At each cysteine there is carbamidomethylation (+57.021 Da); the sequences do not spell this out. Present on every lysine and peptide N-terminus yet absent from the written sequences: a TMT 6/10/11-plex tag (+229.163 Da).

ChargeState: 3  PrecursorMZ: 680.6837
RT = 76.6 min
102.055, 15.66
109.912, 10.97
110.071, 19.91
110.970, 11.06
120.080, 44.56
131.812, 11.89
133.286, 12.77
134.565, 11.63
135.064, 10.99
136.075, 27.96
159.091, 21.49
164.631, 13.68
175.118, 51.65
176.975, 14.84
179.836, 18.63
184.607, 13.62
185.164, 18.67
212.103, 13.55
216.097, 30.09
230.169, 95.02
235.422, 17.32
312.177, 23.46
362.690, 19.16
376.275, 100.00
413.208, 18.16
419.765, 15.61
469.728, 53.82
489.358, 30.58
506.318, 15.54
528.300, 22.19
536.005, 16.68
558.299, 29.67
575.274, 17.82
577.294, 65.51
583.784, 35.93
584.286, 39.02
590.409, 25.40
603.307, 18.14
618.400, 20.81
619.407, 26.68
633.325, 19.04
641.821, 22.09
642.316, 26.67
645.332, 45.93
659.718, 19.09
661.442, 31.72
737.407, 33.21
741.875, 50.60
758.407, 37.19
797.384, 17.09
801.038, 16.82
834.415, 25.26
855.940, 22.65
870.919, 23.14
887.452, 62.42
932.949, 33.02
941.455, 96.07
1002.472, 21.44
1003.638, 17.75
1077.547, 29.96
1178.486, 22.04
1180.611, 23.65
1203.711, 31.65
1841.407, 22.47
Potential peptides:
#1 AFTGREFDELSPSAQR: 0.90
Mass error: +0.9 ppm
Explained intensity: 31%
Backbone bonds with an ion: 7 of 15
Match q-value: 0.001
Protein match: Sarcoplasmic/endoplasmic reticulum calcium ATPase 2 (ATP2A2, Q00779)
Precursor neutral mass: 2039.029 Da
Residues whose order the peaks leave open: A1-E6, P12-Q15
Peak identities:
- imm. E, 102.055
- imm. F, 120.080
- y1, 175.118
- tag ion, 230.169
- y5, 558.299
- y10^2, 575.274
- b8^2, 577.294
- b9^2, 641.821
- y6, 645.332
- b11^2, 741.875
- y7, 758.407
- y8, 887.452
- y9, 1002.472

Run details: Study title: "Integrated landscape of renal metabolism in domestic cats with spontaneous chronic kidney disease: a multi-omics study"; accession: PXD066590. organism=Felis catus. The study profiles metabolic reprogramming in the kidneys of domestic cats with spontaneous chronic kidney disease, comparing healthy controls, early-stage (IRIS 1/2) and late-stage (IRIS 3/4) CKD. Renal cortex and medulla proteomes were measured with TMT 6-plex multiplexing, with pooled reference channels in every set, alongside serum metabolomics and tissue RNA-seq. Recorded for this sample: material: kidney cortex. Digested with trypsin. Instrument of acquisition: Orbitrap Fusion Lumos.